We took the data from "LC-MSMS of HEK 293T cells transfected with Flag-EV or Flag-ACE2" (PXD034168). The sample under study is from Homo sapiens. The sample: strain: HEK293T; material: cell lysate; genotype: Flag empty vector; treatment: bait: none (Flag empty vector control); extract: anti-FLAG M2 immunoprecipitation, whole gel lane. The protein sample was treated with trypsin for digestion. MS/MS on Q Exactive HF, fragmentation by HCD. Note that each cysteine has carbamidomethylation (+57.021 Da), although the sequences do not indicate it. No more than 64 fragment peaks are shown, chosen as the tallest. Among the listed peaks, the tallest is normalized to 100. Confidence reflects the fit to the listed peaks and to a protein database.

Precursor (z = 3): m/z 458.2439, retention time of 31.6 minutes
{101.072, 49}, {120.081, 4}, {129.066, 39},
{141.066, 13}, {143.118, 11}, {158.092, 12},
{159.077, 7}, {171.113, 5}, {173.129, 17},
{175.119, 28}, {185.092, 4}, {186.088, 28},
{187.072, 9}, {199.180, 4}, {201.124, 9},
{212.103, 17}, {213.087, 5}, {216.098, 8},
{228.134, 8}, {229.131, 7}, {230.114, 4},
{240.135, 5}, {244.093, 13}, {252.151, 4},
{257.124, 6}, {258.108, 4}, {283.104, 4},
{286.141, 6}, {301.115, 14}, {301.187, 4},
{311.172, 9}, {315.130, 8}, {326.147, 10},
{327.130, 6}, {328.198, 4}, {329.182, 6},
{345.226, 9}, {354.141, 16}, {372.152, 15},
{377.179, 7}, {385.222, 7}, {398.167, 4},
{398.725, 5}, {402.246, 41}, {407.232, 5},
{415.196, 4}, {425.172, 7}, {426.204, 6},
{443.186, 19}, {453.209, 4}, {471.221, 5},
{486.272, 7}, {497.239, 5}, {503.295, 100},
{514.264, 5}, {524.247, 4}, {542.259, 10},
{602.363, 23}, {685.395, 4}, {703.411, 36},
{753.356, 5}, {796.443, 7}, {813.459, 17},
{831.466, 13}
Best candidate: AGGADAVQTVTGGLR (99%)
Modified residues: none
Monoisotopic mass: 1371.7106 Da
Intensity explained: 88%
Cleavages seen: 12 of 14
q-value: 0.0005
Protein match: EH domain-containing protein 4 (EHD4, Q9H223)
Location: 15-29
Species: Homo sapiens
Fragment matches: {"a2": 101.072, "b2": 129.066, "internal TG-H2O": 141.066, "internal AV-CO": 143.118, "a3": 158.092, "internal TG": 159.077, "internal AV": 171.113, "internal TV-CO": 173.129, "y1": 175.119, "b3": 186.088, "internal AD": 187.072, "internal TV": 201.124, "internal QT-H2O": 212.103, "internal TGG": 216.098, "internal VQ": 228.134, "a4": 229.131, "internal QT": 230.114, "internal GAD": 244.093, "y5++": 252.151, "b4": 257.124, "internal ADA": 258.108, "internal DAV": 286.141, "internal GGAD": 301.115, "internal VQT-H2O": 311.172, "internal GADA": 315.130, "y3-NH3": 328.198, "internal VQT": 329.182, "y3": 345.226, "b5-H2O": 354.141, "b5": 372.152, "y4-NH3": 385.222, "y4": 402.246, "y8-H2O++": 407.232, "a6": 415.196, "b6": 443.186, "y5-NH3": 486.272, "y5": 503.295, "a7": 514.264, "b7-H2O": 524.247, "b7": 542.259, "y6": 602.363, "y7-H2O": 685.395, "y7": 703.411, "b9-H2O": 753.356, "y8-H2O": 813.459, "y8": 831.466}